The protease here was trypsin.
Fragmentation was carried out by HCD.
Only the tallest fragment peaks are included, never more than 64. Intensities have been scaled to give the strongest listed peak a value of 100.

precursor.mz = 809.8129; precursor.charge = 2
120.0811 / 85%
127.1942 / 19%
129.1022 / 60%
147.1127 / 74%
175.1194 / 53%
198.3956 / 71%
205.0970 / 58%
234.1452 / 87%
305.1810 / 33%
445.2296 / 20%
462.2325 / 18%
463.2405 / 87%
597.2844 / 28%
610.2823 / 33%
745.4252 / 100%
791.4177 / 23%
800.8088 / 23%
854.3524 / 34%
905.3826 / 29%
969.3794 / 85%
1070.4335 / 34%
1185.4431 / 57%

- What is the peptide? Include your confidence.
  FGGGDDTDDEM[+15.9949]SAASK
Match confidence: 0.99
Could also be: none close

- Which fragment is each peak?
  imm. F = 120.0811, y1-H2O = 129.1022, y1 = 147.1127, b2 = 205.0970, y2 = 234.1452, y3 = 305.1810, y6 = 610.2823, parent-H2O++ = 800.8088, y8 = 854.3524, y9-CH4SO = 905.3826, y9 = 969.3794, y10 = 1070.4335, y11 = 1185.4431